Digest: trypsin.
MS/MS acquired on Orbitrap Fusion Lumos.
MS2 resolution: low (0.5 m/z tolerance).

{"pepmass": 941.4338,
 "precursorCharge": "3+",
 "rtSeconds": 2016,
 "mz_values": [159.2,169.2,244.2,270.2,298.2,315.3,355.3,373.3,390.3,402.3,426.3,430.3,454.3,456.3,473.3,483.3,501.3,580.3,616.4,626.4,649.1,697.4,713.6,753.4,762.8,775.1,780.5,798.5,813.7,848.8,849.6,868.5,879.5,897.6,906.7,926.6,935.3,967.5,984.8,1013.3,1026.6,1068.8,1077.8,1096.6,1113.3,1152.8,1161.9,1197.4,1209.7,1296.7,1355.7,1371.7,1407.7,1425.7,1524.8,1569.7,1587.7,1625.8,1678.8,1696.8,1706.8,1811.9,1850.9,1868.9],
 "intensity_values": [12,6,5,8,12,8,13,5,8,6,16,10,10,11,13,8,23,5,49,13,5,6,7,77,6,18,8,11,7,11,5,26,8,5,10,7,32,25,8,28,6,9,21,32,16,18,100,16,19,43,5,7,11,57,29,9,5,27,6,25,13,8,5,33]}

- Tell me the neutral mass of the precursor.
  It is 2821.280 Da, since (m/z − 1.00728) × 3 gives that value.

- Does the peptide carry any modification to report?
  No, none to report.

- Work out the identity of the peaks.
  {"390.3": "y4", "616.4": "y6 +PE", "753.4": "y7 +H", "868.5": "y8 +D", "967.5": "y9 +V", "1096.6": "y10 +E", "1209.7": "y11 +L", "1296.7": "y12 +S", "649.1": "y12^2+", "1425.7": "y13 +E", "713.6": "y13^2+", "1524.8": "y14 +V", "762.8": "y14^2+", "1625.8": "y15 +T", "813.7": "y15^2+", "1696.8": "y16 +A", "848.8": "y16^2+", "1811.9": "y17 +D", "906.7": "y17^2+", "1868.9": "y18 +G", "935.3": "y18^2+", "984.8": "y19^2+ +V", "1013.3": "y20^2+ +G", "1077.8": "y21^2+ +E", "1113.3": "y22^2+ +A", "1161.9": "y23^2+ +P", "775.1": "y23^3+", "1197.4": "y24^2+ +A", "244.2": "b3 +GGE", "430.3": "b4 +W", "501.3": "b5 +A", "373.3": "y4-17", "1407.7": "y13-18", "1678.8": "y16-18", "1850.9": "y18-18", "1068.8": "y21-18^2+", "483.3": "b5-18", "580.3": "b6-18", "780.5": "b8-18", "1026.6": "b21-18^2+", "402.3": "a4", "473.3": "a5", "1152.8": "b23^2+ or y23-18^2+", "159.2": "imm(W)"}

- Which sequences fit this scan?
  GGEWAPAEGVGDATVESLEVDHPESGAR 99%

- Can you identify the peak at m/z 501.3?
  That's b5 at m/z 501.3, in other words the first 5 residues (GGEWA), charge 1+.

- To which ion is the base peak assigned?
  The ion y23^2+ accounts for m/z 1161.9: the last 23 residues (PAEGVGDATVESLEVDHPESGAR), charge 2+.

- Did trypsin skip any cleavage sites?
  No missed cleavages.